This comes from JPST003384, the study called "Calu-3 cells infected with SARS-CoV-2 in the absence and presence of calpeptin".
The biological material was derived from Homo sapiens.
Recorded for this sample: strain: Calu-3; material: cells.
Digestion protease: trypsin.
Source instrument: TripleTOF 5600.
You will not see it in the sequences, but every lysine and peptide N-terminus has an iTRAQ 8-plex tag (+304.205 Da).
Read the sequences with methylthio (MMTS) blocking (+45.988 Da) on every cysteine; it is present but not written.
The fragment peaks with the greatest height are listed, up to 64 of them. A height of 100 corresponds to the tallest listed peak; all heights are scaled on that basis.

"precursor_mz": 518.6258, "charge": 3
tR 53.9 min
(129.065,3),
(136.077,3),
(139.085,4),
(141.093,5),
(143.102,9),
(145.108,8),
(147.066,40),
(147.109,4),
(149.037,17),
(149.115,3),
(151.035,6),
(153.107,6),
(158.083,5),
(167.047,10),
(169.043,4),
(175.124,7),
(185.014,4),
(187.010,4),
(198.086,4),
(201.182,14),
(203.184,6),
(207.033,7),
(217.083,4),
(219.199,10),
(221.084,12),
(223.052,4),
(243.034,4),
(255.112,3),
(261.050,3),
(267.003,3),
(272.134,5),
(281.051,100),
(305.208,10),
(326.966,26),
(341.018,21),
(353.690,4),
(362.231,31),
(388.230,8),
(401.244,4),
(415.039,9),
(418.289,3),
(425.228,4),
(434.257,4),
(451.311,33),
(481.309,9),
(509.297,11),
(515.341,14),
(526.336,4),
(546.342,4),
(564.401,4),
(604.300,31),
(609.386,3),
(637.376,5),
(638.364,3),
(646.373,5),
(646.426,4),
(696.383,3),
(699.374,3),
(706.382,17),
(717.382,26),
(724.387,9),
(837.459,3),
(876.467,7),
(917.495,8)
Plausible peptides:
1. GFQSLLSEVNR, probability 99%
Elemental formula: C61[13C]7H112N19[15N]O21; Calculated mass: 1552.8516 Da; Error: +2.5 ppm; Matched intensity: 24%; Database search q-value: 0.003; Stretches of unproven order: S7-E8, V9-R11
Fragment ions: 272.13 (y2-NH3), 305.21 (whole tag), 362.23 (b1), 388.23 (y3), 509.30 (b2), 604.30 (y5), 699.37 (y6-H2O), 706.38 (b4-H2O), 717.38 (y6), 724.39 (b4), 917.50 (y8)